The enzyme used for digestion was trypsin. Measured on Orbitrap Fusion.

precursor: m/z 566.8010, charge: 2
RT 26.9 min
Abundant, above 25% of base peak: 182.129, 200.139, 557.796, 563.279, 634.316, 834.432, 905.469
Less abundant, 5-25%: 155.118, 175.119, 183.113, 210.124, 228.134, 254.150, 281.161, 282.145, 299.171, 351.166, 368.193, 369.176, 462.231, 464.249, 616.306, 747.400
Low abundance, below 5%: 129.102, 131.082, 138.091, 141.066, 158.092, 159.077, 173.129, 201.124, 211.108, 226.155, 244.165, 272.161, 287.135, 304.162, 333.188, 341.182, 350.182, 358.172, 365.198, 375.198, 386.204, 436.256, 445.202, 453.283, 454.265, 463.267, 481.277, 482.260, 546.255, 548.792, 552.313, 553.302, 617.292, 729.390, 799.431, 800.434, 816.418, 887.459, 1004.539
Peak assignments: 175.119 is y1 +R, 304.162 is y2 +E, 375.198 is y3 +A, 462.231 is y4 +S, 563.279 is y5 +T, 282.145 is y5++, 634.316 is y6 +A, 747.400 is y7 +I, 834.432 is y8 +S, 905.469 is y9 +A, 1004.539 is y10 +V, 228.134 is b2 +QV, 299.171 is b3 +A, 386.204 is b4 +S, 158.092 is y1-NH3, 287.135 is y2-NH3, 358.172 is y3-NH3, 445.202 is y4-NH3, 546.255 is y5-NH3, 616.306 is y6-H2O, 617.292 is y6-NH3, 729.390 is y7-H2O, 365.198 is y7-H2O++, 816.418 is y8-H2O, 887.459 is y9-H2O, 210.124 is b2-H2O, 211.108 is b2-NH3, 281.161 is b3-H2O, 368.193 is b4-H2O, 369.176 is b4-NH3, 481.277 is b5-H2O, 482.260 is b5-NH3, 552.313 is b6-H2O, 553.302 is b6-NH3, 200.139 is a2, 557.796 is prec-H2O++, 131.082 is int AS-CO, 141.066 is int AS-H2O, 159.077 is int AS, 173.129 is int SI-CO, 183.113 is int SI-H2O, 201.124 is int SI, 254.150 is int ASI-H2O, 272.161 is int ASI
Peptide call: QVASIATSAER
Probability: 99%
Modifications: none; Elemental formula: C46H81N15O18; Monoisotopic mass: 1131.5884 Da; Error: -0.8 ppm; Explained intensity: 86%; Bond coverage: 10 of 10; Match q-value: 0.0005; Measured neutral mass: 1131.587 Da; Order taken from the database: none